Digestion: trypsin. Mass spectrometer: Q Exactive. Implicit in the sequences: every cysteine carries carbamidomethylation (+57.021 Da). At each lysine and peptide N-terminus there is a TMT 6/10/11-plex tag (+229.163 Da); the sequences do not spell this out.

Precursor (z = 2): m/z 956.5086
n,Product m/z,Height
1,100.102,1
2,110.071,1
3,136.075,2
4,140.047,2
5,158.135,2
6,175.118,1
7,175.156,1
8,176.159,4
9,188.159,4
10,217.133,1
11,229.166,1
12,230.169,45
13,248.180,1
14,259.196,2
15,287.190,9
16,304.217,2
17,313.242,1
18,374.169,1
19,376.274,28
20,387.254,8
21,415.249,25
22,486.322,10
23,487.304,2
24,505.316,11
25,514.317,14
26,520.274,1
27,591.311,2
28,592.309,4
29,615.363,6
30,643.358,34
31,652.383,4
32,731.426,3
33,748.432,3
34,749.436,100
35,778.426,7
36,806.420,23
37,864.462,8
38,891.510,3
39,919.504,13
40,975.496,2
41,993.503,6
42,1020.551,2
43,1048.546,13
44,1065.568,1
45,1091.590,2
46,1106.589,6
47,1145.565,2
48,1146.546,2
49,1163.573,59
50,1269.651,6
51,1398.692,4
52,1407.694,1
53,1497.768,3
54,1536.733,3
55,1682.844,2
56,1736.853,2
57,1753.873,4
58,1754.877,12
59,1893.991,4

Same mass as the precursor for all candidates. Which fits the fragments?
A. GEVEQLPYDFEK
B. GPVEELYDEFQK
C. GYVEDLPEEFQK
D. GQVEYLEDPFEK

GQVEYLEDPFEK, labeled D. A count of matched b and y ions gives 6 for A, 3 for B, 3 for C and 20 for D.

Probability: 99%
Peak labels:
ion	m/z
Imm-Y	136.08
cleaved tag	230.17
a1	259.20
b1	287.19
PFE internal	374.17
y1	376.27
a2	387.25
b2	415.25
a3	486.32
y2-18	487.30
y2	505.32
b3	514.32
a4	615.36
b4	643.36
y3	652.38
y4-18	731.43
y4	749.44
a5	778.43
b5	806.42
y5	864.46
a6	891.51
b6	919.50
y6-18	975.50
y6	993.50
a7	1020.55
b7	1048.55
y7	1106.59
b8-18	1145.57
b8-17	1146.55
b8	1163.57
y8	1269.65
y9	1398.69
b10	1407.69
y10	1497.77
b11	1536.73